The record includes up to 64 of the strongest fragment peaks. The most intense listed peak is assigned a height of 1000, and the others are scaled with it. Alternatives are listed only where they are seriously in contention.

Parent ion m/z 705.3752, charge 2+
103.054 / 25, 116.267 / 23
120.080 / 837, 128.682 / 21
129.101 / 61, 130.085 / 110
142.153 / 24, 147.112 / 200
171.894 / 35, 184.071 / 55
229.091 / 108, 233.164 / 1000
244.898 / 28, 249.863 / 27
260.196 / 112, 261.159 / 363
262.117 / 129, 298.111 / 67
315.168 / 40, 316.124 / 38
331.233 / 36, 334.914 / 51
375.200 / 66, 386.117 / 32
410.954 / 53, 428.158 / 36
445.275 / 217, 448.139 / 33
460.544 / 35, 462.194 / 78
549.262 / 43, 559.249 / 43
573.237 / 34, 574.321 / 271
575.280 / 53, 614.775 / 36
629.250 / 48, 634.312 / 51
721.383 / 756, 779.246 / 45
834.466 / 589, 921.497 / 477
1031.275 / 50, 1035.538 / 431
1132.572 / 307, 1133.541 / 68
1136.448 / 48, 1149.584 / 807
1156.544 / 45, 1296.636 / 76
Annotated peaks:
| m/z | ion |
|---|---|
| 147.11 | y1+ +K |
| 260.20 | y2+ +I |
| 331.23 | y3+ +A |
| 445.28 | y4+ +N |
| 574.32 | y5+ +E |
| 721.38 | y6+ +F |
| 834.47 | y7+ +L |
| 921.50 | y8+ +S |
| 1035.54 | y9+ +N |
| 1149.58 | y10+ +N |
| 1296.64 | y11+ +F |
| 261.16 | b2+ +LF |
| 375.20 | b3+ +N |
| 129.10 | y1-H2O+ |
| 130.09 | y1-NH3+ |
| 559.25 | b5-NH3+ |
| 233.16 | a2+ |
| 229.09 | internal NN |
| 262.12 | internal FN |
| 298.11 | internal NNS-H2O |
| 316.12 | internal NNS |
| 462.19 | internal FENA |
| 120.08 | F immonium |
Sequence: LFNNSLFENAIK 99%
Mods: none
Elemental formula: C65H100N16O19
Monoisotopic mass: 1408.7351 Da
Error: +0.6 ppm
Cleavages seen: 11 of 11
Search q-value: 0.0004
Taxon: Paramecium tetraurelia
Measured neutral mass: 1408.736 Da
Order taken from the database: none

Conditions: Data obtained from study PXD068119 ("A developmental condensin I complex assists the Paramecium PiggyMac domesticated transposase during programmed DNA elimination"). Sample organism: Paramecium tetraurelia. The study asks how the Paramecium PiggyMac (Pgm) domesticated transposase and its PgmL partners are targeted during programmed DNA elimination. Proximity labelling proteomes of Pgm and PgmL4a revealed condensin I subunits, and immunoprecipitations of a developmental condensin tested its physical links to the cleavage machinery. Proteins were subjected to digestion with trypsin. The mass spectrometer used for acquisition was timsTOF Pro 2.